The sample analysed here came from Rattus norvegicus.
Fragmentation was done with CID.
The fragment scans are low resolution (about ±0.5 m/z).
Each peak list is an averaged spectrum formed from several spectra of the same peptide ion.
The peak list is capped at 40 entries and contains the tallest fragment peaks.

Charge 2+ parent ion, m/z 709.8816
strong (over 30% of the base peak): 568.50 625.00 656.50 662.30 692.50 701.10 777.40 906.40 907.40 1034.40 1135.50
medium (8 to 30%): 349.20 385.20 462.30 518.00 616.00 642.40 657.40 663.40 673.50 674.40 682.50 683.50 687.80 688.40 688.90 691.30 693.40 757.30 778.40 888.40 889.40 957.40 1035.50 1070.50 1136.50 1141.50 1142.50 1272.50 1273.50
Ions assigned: 349.20 -> y3+ +AMK | 462.30 -> y4+ +L | 662.30 -> y6+ +AE | 777.40 -> y7+ +D | 906.40 -> y8+ +E | 1034.40 -> y9+ +K | 518.00 -> y9++ | 1135.50 -> y10+ +T | 568.50 -> y10++ | 625.00 -> y11++ +L | 385.20 -> b4+ | 642.40 -> b6+ +KE | 757.30 -> b7+ +D | 957.40 -> b9+ +AE | 1070.50 -> b10+ +L | 1141.50 -> b11+ +A | 1272.50 -> b12+ +M | 888.40 -> y8-H2O+ | 701.10 -> p-H2O++ | 663.40 -> y6+ 13C | 778.40 -> y7+ 13C | 889.40 -> y8-H2O+ 13C | 907.40 -> y8+ 13C | 1035.50 -> y9+ 13C | 1136.50 -> y10+ 13C | 1142.50 -> b11+ 13C | 1273.50 -> b12+ 13C
Best hit: GILTKEDAELAMK
Confidence: firm, 99%
Modified residues: none | Monoisotopic mass: 1417.7487 Da | Bond coverage: 10 of 12 | From protein: 2-Hydroxyacid oxidase 2 (Hao2, Q07523) | Location: 225-237 | Residues the ladder does not order: G1-I2, A8-E9